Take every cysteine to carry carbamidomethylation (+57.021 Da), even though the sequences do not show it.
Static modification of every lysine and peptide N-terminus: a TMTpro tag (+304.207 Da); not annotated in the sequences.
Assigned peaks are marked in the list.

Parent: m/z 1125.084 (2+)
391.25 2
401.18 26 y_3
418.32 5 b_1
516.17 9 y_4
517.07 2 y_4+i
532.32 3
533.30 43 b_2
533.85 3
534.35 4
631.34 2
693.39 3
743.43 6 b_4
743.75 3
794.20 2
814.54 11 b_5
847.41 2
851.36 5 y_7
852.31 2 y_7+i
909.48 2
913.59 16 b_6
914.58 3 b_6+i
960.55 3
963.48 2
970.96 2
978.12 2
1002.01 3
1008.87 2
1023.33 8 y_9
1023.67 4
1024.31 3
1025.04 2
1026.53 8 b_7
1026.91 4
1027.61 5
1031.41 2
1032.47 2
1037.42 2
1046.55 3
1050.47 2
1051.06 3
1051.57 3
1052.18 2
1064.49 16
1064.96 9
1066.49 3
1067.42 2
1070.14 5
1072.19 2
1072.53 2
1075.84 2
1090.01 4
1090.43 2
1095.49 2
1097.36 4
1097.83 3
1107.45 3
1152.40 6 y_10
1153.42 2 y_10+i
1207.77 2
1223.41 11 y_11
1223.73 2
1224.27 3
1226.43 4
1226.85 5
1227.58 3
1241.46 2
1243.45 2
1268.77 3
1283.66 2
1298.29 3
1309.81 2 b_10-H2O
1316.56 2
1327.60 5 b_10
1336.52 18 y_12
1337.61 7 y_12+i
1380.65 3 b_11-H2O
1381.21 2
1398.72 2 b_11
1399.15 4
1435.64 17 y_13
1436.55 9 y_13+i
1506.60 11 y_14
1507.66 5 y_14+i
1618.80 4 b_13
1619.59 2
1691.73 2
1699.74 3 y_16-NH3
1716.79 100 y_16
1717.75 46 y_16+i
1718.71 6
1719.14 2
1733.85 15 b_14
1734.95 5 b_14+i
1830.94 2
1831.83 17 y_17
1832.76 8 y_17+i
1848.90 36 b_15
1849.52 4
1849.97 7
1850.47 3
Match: IDPLAVLAETAGYDDPER
Certainty: 0.99
Other possibilities: n/a
Modified residues: only the fixed ones
Formula: C93[13C]7H158N22[15N]2O34
Calculated mass: 2248.1548 Da
Bonds covered: 13 of 17
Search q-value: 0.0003
Protein's organism: Streptomyces formicae
Measured neutral mass: 2248.153 Da
Order taken from the database: P3-L4, G12-Y13, P16-R18

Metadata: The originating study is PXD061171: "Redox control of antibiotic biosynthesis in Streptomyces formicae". Sample: Streptomyces formicae. Sample conditions: material: whole-cell biomass; medium: SFM agar; time: 5 days growth. Digest: trypsin. The fragmentation method was CID, and the measurements were made on Orbitrap Eclipse. The fragment scans are low resolution (about ±0.5 m/z).